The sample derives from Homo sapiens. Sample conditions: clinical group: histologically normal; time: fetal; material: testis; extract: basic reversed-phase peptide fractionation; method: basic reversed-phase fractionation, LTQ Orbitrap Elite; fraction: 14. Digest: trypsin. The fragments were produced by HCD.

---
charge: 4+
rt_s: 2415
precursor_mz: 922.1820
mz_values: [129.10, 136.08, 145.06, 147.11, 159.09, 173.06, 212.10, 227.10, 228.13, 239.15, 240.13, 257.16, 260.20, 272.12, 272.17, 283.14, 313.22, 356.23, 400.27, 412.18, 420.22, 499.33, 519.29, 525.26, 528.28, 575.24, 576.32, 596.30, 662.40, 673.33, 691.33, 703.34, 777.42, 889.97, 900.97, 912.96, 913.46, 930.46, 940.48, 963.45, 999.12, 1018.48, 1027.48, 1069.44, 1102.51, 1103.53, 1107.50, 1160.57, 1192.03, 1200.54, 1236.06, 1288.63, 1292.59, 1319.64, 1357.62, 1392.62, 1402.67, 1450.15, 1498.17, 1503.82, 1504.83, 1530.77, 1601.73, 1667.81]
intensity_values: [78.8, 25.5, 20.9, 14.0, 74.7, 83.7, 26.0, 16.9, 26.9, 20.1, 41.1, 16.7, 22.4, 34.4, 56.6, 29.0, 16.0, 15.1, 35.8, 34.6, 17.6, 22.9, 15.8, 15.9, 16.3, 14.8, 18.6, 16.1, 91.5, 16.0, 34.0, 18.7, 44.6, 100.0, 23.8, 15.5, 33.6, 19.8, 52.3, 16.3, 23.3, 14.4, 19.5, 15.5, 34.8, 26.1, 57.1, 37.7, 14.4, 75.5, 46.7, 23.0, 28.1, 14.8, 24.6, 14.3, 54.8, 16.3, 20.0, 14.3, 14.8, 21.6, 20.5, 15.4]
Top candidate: [+43.0058]-EVQKYPNAELAWC[+57.0215]QEEHKNQGYYDYVKPR (very strong)
PTMs: carbamylation on the N-terminus and carbamidomethylation on C13 | Mass error: -1.8 ppm | Matched intensity: 69% | Protein: 2-oxoglutarate dehydrogenase complex component E1 (OGDH, Q02218) | Taxon: Homo sapiens | Precursor neutral mass: 3684.699 Da | Order not shown by the fragments: Q3-K4, P6-N7, A8-E9, G21-Y22, P28-R29
Assignments:
- 136.08: Imm-Y
- 145.06: a1
- 159.09: Imm-W
- 173.06: b1
- 212.10: int(PN)
- 228.13: int(VQ)
- 257.16: int(QK)
- 272.12: b2
- 272.17: y2
- 283.14: int(PNA)
- 356.23: int(VQK)
- 400.27: y3
- 412.18: int(PNAE)
- 420.22: int(QKY)
- 499.33: y4
- 519.29: int(VQKY)
- 525.26: int(PNAEL)
- 528.28: b4
- 596.30: int(PNAELA)
- 662.40: y5
- 673.33: b5-H2O
- 691.33: b5
- 777.42: y6
- 940.48: y7
- 963.45: y15++
- 999.12: y24+++
- 1018.48: y16-H2O++
- 1027.48: y16++
- 1102.51: b9
- 1107.50: y17++
- 1160.57: y9
- 1192.03: y18-NH3++
- 1200.54: y18++
- 1236.06: y19++
- 1288.63: y10
- 1292.59: y20++
- 1392.62: y22++
- 1402.67: y11
- 1498.17: y24++
- 1530.77: y12
- 1667.81: y13